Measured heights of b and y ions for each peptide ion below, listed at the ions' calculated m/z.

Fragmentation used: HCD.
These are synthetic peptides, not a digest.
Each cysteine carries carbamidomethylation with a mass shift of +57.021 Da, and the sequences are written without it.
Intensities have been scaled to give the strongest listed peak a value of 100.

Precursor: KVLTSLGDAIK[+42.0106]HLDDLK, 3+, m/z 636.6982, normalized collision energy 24
(147.113 7.0) y1,(228.171 2.0) b2,(260.197 43.0) y2,(341.255 2.0) b3,(370.701 4.0) y6(2+),(375.224 2.0) y3,(455.753 4.0) y7(2+),(490.251 2.0) y4,(512.295 2.0) y8(2+),(547.814 10.0) y9(2+),
(603.335 5.0) y5,(633.838 7.0) y11(2+),(653.380 6.0) b12(2+),(690.380 4.0) y12(2+),(709.922 4.0) b13(2+),(733.896 11.0) y13(2+),(740.394 11.0) y6,(767.435 8.0) b14(2+),(784.420 22.0) y14(2+),(814.467 7.0) b8,
(824.949 100.0) b15(2+),(840.962 71.0) y15(2+),(881.491 9.0) b16(2+),(885.504 5.0) b9,(890.496 42.0) y16(2+),(910.499 8.0) y7,(998.588 5.0) b10,(1168.694 2.0) b11

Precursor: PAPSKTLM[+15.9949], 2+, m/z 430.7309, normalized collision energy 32
(166.053 31.0) y1,(169.097 64.0) b2,(279.137 10.0) y2,(346.686 61.0) y6(2+),(380.185 7.0) y3,(382.205 4.0) y7(2+),(508.280 18.0) y4,(595.312 38.0) y5,(692.365 100.0) y6,(763.402 21.0) y7

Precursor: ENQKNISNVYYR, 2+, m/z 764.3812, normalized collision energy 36
(175.119 19.0) y1,(244.093 11.0) b2,(338.182 11.0) y2,(372.151 6.0) b3,(501.246 20.0) y3,(578.809 7.0) y9(2+),(600.314 9.0) y4,(614.289 4.0) b5,(714.357 14.0) y5,(801.389 74.0) y6,
(914.473 53.0) y7,(1028.516 100.0) y8,(1156.611 32.0) y9,(1284.670 5.0) y10

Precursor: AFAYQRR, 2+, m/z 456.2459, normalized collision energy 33
(175.119 100.0) y1,(219.113 54.0) b2,(290.150 14.0) b3,(311.675 6.0) y4(2+),(347.193 20.0) y5(2+),(420.727 28.0) y6(2+),(459.279 7.0) y3,(622.342 10.0) y4,(693.379 17.0) y5,(737.373 7.0) b6

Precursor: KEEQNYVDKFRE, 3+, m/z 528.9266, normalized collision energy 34
(148.060 8.0) y1,(226.119 10.0) y3(2+),(258.145 6.0) b2,(290.166 19.0) y4(2+),(304.162 15.0) y2,(315.148 10.0) b5(2+),(347.680 19.0) y5(2+),(396.680 4.0) b6(2+),(397.214 12.0) y6(2+),(451.230 45.0) y3,
(478.745 10.0) y7(2+),(515.246 11.0) b4,(535.767 6.0) y8(2+),(579.325 48.0) y4,(599.796 9.0) y9(2+),(629.289 32.0) b5,(664.318 16.0) y10(2+),(694.352 100.0) y5,(728.839 30.0) y11(2+),(792.352 14.0) b6,
(793.420 35.0) y6,(891.421 1.0) b7,(956.484 8.0) y7,(1006.448 2.0) b8,(1070.526 4.0) y8